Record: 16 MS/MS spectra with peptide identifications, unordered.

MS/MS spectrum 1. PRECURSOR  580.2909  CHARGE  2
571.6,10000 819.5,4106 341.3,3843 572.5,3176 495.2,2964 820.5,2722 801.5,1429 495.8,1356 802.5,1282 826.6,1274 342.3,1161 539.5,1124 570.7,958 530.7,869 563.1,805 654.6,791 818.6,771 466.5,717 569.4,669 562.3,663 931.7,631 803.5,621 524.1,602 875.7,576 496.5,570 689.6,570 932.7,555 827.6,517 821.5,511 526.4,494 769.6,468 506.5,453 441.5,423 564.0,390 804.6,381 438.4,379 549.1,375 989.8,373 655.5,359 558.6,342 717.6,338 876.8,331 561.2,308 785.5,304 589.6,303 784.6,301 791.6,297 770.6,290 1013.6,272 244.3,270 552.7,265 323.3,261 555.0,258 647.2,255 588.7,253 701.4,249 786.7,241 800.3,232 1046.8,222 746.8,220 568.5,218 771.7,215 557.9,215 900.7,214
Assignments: y2 (244.3) | y3 (341.3) | y5 (526.4) | y6 (654.6) | y7 (769.6) | y8 (826.6) | y9^2 (495.2) | y10 (1046.8) | b5 (506.5) | b8 (819.5) | b10 (1013.6) | y3-18 (323.3) | b8-18 (801.5) | prec-18^2 (571.6) | y6+i (655.5) | y7+i (770.6) | b8+i (820.5) | y8+i (827.6)
Peptide: LGYGDQGQPPK (99%)
Theoretical neutral mass: 1158.5669 Da; Precursor error: +0.3 ppm

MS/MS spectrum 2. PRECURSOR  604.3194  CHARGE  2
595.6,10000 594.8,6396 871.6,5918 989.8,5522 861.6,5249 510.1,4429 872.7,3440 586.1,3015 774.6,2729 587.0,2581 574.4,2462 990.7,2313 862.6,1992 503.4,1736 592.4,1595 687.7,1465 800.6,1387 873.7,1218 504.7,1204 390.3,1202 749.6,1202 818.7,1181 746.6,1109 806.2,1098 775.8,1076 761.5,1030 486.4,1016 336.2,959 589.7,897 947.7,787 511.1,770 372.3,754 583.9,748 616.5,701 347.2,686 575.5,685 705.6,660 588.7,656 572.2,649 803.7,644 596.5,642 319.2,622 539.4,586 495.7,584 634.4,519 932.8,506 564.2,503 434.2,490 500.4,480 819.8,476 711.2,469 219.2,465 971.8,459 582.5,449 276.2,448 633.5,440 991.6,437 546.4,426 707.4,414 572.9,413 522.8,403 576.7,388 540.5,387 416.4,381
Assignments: y3 (390.3) | y4 (503.4) | y5 (574.4) | y6 (687.7) | y7 (774.6) | y8 (861.6) | y9 (932.8) | y10 (989.8) | b2 (219.2) | b3 (276.2) | b4 (347.2) | b5 (434.2) | b7 (634.4) | b8 (705.6) | b9 (818.7) | b10 (947.7) | y3-18 (372.3) | b5-18 (416.4) | b7-18 (616.5) | b9-18 (800.6) | a4 (319.2) | y4-17 or y10-18^2 (486.4) | prec-18^2 (595.6) | y5+i (575.5) | y7+i (775.8) | b9+i (819.8) | y8+i (862.6) | y10+i (990.7)
Peptide: FAGASSIAIENK (99%)
Theoretical neutral mass: 1206.6245 Da; Precursor error: -0.2 ppm; Protein: Uncharacterized protein (SELMODRAFT_428388, D8T2M9)

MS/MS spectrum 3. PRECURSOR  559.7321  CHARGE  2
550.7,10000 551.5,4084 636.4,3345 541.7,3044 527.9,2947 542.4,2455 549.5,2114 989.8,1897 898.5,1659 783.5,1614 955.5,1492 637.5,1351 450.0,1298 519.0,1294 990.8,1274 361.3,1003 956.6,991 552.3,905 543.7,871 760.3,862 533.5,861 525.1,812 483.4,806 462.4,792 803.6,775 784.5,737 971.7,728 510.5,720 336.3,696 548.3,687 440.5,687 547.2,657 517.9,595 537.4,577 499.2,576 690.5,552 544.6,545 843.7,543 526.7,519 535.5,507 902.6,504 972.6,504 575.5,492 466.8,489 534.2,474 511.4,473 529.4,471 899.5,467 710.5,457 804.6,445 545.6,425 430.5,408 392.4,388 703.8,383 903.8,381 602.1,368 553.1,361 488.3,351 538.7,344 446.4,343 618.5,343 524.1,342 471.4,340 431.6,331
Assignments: y2 (361.3) | y3 (462.4) | y4 (549.5) | y5 (636.4) | y6 (783.5) | y7 (898.5) | y7^2 (450.0) | y8 (955.5) | b3 (336.3) | b4 (483.4) | y5-18 (618.5) | prec-18^2 (550.7) | y5+i (637.5) | y6+i (784.5) | y7+i (899.5) | y8+i (956.6)
Peptide: YGDM(ox)SSTWR (99%)
Theoretical neutral mass: 1117.4499 Da; Precursor error: -0.2 ppm

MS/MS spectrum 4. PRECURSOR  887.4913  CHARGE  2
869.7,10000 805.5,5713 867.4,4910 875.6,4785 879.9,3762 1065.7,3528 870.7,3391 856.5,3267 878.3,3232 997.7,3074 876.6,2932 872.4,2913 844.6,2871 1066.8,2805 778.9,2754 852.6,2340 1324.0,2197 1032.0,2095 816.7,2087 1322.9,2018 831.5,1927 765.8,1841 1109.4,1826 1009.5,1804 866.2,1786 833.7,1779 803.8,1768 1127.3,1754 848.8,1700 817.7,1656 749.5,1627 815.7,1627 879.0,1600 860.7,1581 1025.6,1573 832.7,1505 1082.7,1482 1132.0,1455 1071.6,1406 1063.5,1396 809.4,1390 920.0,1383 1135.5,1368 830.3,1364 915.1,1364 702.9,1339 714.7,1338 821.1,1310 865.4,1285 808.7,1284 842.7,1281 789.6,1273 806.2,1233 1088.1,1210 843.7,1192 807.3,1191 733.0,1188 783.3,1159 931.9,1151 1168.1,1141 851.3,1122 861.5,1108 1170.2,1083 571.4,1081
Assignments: y7 (805.5) | y9 (1065.7) | y12 (1322.9) | b8 (856.5) | prec-18^2 (878.3) | y9+i (1066.8)
Peptide: LPLQGTVFISLNDQTK (90%)
Theoretical neutral mass: 1772.9672 Da; Precursor error: +0.4 ppm

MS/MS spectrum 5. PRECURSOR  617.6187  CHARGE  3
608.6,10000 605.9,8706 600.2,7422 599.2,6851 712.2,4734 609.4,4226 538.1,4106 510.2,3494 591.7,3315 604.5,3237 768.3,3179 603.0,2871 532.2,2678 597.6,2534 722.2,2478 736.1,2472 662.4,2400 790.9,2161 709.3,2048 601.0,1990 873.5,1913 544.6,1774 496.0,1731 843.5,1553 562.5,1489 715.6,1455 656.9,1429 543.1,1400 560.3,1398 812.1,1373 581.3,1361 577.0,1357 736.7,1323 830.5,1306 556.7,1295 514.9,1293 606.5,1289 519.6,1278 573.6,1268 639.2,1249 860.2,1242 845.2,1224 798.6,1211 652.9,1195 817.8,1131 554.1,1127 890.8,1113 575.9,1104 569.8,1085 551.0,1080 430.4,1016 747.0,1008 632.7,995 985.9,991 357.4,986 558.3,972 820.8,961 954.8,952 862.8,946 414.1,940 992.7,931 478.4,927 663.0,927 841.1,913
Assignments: y5 (604.5) | y11^2 (662.4) | y12^2 (712.2) | y13^2 (768.3) | b9^2 (496.0) | b10^2 (560.3) | b12^2 (652.9) | b5-18 (510.2)
Peptide: EGEIVEFSVEQGEDQR (90%)
Theoretical neutral mass: 1849.8330 Da; Precursor error: +0.7 ppm; Protein: Uncharacterized protein (SELMODRAFT_154869, D8SF43)

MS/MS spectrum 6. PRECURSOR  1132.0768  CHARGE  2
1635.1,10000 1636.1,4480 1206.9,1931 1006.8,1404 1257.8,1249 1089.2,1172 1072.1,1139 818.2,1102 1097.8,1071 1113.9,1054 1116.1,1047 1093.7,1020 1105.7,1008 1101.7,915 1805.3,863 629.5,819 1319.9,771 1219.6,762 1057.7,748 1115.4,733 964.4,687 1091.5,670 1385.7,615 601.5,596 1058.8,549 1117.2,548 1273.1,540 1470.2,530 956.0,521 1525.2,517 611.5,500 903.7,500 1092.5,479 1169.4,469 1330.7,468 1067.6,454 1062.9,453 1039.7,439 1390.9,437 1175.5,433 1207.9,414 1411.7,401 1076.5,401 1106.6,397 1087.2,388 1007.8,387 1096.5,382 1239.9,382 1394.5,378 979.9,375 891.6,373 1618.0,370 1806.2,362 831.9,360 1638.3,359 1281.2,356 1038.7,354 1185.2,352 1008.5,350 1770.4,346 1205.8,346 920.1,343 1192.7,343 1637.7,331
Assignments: y9 (891.6) | y10 (1006.8) | y11 (1105.7) | y12 (1206.9) | y13 (1319.9) | y14 (1390.9) | y16 (1635.1) | y16^2 (818.2) | y18 (1805.3) | b6 (629.5) | b10 (1057.7) | b12 (1257.8) | y16-17 (1618.0) | b6-18 (611.5) | b10-18 (1039.7) | b12-18 (1239.9) | a6 (601.5) | y10+i (1007.8) | b10+i (1058.8) | y11+i (1106.6) | y12+i (1207.9) | y16+i (1636.1) | y18+i (1806.2)
Peptide: TDEIGIPFAITVDSSEGGVTVR (90%)
Theoretical neutral mass: 2262.1380 Da; Precursor error: +0.5 ppm

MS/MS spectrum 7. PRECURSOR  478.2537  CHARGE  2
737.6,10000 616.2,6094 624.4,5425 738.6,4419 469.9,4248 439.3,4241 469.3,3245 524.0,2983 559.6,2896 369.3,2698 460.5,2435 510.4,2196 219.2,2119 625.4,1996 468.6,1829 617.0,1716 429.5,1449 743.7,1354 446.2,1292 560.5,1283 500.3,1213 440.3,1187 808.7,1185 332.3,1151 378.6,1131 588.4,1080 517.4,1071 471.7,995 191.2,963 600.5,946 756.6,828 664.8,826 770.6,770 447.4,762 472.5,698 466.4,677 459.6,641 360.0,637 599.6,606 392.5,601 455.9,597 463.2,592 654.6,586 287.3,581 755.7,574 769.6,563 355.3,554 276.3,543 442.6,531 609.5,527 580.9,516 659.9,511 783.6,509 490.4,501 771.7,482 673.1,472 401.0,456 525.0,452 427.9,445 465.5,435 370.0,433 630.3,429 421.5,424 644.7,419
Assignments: y2 (276.3) | y3 (439.3) | y4 (510.4) | y5 (624.4) | y6 (737.6) | y6^2 (369.3) | y7 (808.7) | b2 (219.2) | b3 (332.3) | b4 (446.2) | b5 (517.4) | b5-17 (500.3) | a2 (191.2) | prec-18^2 (469.3) | y3+i (440.3) | y5+i (625.4) | y6+i (738.6)
Peptide: FALNAYTR (99%)
Theoretical neutral mass: 954.4923 Da; Precursor error: +0.6 ppm

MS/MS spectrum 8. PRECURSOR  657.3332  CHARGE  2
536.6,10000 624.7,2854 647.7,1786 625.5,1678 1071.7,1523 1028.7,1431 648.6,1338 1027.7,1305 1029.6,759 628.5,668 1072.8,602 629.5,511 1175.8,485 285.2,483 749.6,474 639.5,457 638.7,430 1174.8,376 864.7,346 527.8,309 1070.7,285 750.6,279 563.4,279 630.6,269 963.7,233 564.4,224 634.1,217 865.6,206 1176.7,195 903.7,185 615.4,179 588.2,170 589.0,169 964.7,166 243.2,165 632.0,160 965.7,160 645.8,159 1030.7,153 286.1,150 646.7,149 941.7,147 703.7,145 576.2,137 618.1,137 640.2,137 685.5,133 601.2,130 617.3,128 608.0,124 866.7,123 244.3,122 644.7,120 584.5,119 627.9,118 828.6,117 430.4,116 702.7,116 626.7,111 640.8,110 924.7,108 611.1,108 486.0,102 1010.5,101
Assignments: y10 (1071.7) | y10^2 (536.6) | b10 (1070.7) | y10+i (1072.8)
Peptide: LEPASNSELEPK (99%)
Theoretical neutral mass: 1312.6511 Da; Precursor error: +0.6 ppm

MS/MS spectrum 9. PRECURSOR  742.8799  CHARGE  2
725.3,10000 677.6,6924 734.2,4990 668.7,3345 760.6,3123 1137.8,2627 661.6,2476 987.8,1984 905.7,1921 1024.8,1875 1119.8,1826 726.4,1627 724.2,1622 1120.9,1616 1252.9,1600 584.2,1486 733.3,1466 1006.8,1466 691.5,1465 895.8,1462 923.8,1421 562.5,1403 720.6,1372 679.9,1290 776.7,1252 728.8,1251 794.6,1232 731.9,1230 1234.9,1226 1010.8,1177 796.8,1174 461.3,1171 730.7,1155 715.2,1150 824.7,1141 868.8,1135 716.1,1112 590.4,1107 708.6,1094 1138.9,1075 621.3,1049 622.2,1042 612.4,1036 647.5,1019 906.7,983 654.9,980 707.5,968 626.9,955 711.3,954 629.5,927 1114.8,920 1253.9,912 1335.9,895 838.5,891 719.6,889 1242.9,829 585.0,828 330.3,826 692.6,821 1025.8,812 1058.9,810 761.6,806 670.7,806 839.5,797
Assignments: y4 (461.3) | y5 (562.5) | y6 (691.5) | y7 (838.5) | y9 (1114.8) | y10 (1242.9) | b5 (647.5) | b6 (794.6) | b7 (923.8) | b8 (1024.8) | b9 (1137.8) | b10 (1252.9) | b11^2 (677.6) | y3-18 (330.3) | b5-18 (629.5) | b6-18 (776.7) | b7-18 (905.7) | b9-18 (1119.8) | b10-18 (1234.9) | b11-18 (1335.9) | b11-18^2 (668.7) | prec-18^2 (734.2) | y6+i (692.6) | b8+i (1025.8) | b9-18+i (1120.9) | b9+i (1138.9) | b10+i (1253.9)
Peptide: EIKFEFETIDTI (99%)
Theoretical neutral mass: 1483.7446 Da; Precursor error: +0.4 ppm

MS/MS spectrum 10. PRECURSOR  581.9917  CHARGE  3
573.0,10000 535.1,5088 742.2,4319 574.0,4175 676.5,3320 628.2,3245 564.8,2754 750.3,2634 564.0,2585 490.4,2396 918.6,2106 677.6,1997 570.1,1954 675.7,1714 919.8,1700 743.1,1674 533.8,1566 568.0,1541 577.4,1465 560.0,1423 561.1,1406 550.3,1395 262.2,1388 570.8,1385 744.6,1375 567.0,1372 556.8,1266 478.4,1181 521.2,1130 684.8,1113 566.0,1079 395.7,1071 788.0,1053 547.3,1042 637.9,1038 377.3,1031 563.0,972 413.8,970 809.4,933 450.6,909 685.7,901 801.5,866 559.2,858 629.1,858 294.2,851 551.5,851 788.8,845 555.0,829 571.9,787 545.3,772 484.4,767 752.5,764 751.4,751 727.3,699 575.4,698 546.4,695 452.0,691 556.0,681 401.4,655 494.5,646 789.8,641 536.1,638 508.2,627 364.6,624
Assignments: y2 (262.2) | y3 (377.3) | y4 (490.4) | y5 (577.4) | y6 (676.5) | y8 (918.6) | y14^2 (744.6) | b7^2 (364.6) | b8^2 (413.8) | b9^2 (478.4) | b10^2 (535.1) | b12^2 (628.2) | b13^2 (684.8) | b14^2 (742.2)
Peptide: KKPSTNAVELVSIDSR (99%)
Theoretical neutral mass: 1742.9527 Da; Precursor error: +0.3 ppm; Protein: PsbP C-terminal domain-containing protein (SELMODRAFT_91861, D8RE44)

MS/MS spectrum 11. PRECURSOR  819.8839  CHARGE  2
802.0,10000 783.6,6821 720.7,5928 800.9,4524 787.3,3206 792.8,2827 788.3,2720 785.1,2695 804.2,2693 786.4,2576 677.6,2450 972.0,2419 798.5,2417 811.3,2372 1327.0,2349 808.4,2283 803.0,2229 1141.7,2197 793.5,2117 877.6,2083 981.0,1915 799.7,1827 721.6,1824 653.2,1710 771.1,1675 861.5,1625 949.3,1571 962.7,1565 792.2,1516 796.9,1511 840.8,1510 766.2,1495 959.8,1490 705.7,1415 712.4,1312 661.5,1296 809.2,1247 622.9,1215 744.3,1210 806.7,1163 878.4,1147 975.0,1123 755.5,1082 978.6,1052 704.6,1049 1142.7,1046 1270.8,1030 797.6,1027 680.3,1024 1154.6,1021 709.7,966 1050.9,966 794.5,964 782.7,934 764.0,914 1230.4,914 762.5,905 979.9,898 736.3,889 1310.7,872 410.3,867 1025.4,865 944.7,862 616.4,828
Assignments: y7 (677.6) | y8 (806.7) | y9 (877.6) | y10 (978.6) | y11 (1141.7) | y13 (1327.0) | y14^2 (720.7) | b6 (661.5) | b7 (762.5) | b9 (962.7) | b9-18 (944.7) | prec-18^2 (811.3) | y9+i (878.4) | y11+i (1142.7)
Peptide: AQLGQYTAEGESDAAK (90%)
Theoretical neutral mass: 1637.7533 Da; Precursor error: -0.0 ppm; Protein: Fructose-bisphosphate aldolase (SELMODRAFT_227983, D8RHD1)

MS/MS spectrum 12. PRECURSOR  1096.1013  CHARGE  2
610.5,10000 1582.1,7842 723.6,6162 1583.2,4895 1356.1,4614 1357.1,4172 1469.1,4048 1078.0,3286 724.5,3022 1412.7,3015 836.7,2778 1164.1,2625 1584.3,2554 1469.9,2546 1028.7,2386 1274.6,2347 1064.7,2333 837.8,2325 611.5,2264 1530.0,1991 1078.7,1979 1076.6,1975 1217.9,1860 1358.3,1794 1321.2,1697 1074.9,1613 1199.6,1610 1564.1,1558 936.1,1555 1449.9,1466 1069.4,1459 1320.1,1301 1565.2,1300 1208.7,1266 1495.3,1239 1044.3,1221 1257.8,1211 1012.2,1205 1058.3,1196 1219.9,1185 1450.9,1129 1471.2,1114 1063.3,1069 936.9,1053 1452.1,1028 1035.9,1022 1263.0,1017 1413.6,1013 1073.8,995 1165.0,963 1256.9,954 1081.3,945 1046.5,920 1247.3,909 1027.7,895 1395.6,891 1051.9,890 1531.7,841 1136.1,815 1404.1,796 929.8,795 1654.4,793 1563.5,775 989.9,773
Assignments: y6 (610.5) | y7 (723.6) | y8 (836.7) | y11 (1164.1) | y12 (1263.0) | y13 (1320.1) | b9 (929.8) | b10 (1028.7) | b12 (1256.9) | b13 (1356.1) | b14 (1469.1) | b15 (1582.1) | b15-18 (1564.1) | y6+i (611.5) | y7+i (724.5) | y11+i (1165.0) | b13+i (1357.1) | b14+i (1469.9) | b15-18+i (1565.2) | b15+i (1583.2)
Peptide: DQLDSALEGVDLVIIPAGIPR (90%)
Theoretical neutral mass: 2190.1896 Da; Precursor error: -0.7 ppm; Protein: Malate dehydrogenase (MDH1-1, D8RHW2)

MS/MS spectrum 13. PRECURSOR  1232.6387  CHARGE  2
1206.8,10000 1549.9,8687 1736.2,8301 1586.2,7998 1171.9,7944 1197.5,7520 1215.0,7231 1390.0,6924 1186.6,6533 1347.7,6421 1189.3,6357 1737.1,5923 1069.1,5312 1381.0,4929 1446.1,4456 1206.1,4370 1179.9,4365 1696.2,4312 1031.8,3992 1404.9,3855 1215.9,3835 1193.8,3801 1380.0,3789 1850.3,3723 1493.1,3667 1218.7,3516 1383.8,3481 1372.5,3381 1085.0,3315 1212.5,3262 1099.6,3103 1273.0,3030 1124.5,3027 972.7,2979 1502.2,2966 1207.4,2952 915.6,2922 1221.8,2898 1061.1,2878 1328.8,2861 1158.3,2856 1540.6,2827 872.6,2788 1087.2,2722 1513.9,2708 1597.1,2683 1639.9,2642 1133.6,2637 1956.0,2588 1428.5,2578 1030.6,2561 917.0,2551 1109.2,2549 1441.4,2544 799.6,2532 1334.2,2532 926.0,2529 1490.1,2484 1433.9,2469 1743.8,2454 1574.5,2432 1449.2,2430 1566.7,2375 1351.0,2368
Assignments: y9 (1031.8) | y12 (1380.0) | y13 (1493.1) | y14 (1549.9) | y15 (1736.2) | b8 (915.6) | b9 (972.7) | b13 (1433.9) | y15+i (1737.1)
Peptide: IAVQGFIWGINSFDQWGVELGK (90%)
Theoretical neutral mass: 2463.2587 Da; Precursor error: +1.7 ppm

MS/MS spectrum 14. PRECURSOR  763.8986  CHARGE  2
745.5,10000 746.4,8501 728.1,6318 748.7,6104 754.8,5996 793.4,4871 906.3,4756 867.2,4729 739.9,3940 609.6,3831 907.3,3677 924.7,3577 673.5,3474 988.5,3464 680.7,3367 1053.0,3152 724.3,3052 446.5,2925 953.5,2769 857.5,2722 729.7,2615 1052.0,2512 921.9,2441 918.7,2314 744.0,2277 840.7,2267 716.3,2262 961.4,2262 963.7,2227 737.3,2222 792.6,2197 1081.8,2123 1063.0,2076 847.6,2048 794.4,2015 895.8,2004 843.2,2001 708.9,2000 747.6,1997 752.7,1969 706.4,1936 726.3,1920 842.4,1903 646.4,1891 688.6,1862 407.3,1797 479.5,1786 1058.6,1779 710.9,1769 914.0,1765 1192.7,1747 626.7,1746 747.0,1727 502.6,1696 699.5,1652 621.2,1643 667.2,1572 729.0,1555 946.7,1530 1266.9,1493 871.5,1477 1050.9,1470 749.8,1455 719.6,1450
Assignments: y4 (446.5) | y5 (609.6) | y6 (680.7) | y7 (793.4) | y8 (921.9) | y9 (1050.9) | y11 (1266.9) | b7 (847.6) | b8 (918.7) | b9 (1081.8) | prec-18^2 (754.8) | y7+i (794.4)
Peptide: FLESEQLAYVATR (98%)
Theoretical neutral mass: 1525.7777 Da; Precursor error: +3.3 ppm

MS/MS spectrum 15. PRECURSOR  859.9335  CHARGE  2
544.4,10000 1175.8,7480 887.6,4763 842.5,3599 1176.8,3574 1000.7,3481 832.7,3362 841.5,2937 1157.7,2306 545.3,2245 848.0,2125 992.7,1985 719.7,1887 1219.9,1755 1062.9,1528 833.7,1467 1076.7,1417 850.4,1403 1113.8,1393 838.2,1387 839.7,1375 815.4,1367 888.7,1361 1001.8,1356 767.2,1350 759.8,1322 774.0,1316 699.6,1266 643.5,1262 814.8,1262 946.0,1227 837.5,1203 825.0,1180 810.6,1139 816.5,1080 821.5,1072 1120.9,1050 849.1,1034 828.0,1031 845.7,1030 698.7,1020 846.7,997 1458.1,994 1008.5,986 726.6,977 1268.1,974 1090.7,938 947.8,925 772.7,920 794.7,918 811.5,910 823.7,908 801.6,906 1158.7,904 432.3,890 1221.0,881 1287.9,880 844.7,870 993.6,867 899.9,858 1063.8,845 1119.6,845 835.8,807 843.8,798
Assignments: y5 (544.4) | y6 (643.5) | y7 (772.7) | y8 (887.6) | y9 (1000.7) | y10 (1113.8) | b6 (719.7) | b7 (832.7) | b9 (1076.7) | b10 (1175.8) | b10-18 (1157.7) | y5+i (545.3) | b7+i (833.7) | y8+i (888.7) | y9+i (1001.8) | b10-18+i (1158.7) | b10+i (1176.8)
Peptide: TEFDLLIDEVPSNAR (90%)
Theoretical neutral mass: 1717.8523 Da; Precursor error: +0.1 ppm; Protein: 50S ribosomal protein L7/L12 (SELMODRAFT_28777, D8QZV6)

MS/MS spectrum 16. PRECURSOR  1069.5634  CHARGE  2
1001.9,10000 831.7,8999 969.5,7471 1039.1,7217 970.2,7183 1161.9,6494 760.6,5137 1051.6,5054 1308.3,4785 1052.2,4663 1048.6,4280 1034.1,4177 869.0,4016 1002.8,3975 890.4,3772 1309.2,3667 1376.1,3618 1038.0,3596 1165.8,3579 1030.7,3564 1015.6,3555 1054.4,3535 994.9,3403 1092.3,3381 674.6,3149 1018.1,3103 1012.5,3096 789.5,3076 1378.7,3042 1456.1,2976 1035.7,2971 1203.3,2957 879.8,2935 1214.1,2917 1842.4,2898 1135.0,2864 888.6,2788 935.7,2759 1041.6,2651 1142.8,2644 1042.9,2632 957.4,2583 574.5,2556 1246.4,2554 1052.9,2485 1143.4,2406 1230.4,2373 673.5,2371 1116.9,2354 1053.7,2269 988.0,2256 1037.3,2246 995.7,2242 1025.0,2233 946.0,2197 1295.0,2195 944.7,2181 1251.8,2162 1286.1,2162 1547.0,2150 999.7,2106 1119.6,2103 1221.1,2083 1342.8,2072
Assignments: y5 (574.5) | y6 (673.5) | y7 (760.6) | y8 (831.7) | y9 (944.7) | y10 (1001.9) | y12 (1214.1) | b16-18 (1547.0) | y10+i (1002.8)
Peptide: GNFATFESAVLGIASVGELQK (90%)
Theoretical neutral mass: 2137.1055 Da; Precursor error: +3.1 ppm

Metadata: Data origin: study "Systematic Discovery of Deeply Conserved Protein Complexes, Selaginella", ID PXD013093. organism=Selaginella moellendorffii. Digestion enzyme: trypsin. Spectrometer: Orbitrap Fusion Lumos. Fragment m/z values are accurate only to about 0.5.